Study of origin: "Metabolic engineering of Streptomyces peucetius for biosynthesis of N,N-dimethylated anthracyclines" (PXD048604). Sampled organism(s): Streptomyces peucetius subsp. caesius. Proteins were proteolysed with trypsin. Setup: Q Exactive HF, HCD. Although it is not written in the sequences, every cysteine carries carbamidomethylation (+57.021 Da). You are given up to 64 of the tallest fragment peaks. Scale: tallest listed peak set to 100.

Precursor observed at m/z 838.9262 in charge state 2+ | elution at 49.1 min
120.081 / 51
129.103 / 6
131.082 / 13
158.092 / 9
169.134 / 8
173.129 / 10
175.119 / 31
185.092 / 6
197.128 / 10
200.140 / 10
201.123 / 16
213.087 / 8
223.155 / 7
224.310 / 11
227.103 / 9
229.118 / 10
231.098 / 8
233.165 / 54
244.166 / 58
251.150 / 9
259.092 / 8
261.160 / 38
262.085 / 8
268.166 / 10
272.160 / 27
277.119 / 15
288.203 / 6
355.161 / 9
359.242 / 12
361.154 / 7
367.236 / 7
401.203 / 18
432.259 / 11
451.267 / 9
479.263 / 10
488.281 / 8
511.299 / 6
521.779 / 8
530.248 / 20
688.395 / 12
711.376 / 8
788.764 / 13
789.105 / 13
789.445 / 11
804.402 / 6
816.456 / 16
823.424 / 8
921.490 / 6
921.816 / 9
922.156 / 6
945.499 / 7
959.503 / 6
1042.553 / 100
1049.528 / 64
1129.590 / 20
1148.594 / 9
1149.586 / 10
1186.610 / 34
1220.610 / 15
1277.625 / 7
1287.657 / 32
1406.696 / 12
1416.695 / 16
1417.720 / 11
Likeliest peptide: LFETGSPEQSLEAIR, 99%
Theoretical neutral mass: 1675.8417 Da | Precursor mass error: -2.3 ppm | Bond coverage: 12 of 14 | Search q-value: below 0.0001 | Neutral mass: 1675.838 Da | Residues whose order the peaks leave open: L1-F2, S10-L11
Fragment matches: y_1+ (175.119), y_2+ (288.203), y_3+ (359.242), y_4+ (488.281), y_6+ (688.395), y_7+ (816.456), y_8+ (945.499), y_9+ (1042.553), y_9++ (521.779), y_10+ (1129.590), y_11+ (1186.610), y_12+ (1287.657), y_13+ (1416.695), b_2+ (261.160), y_1-NH3+ (158.092), a_2+ (233.165), int. SL-CO (173.129), int. SP (185.092), int. SL (201.123), int. ET-H2O (213.087), int. PE (227.103), int. ET (231.098), int. FE (277.119), int. PEQ (355.161), int. SLEA (401.203), Imm-F (120.081)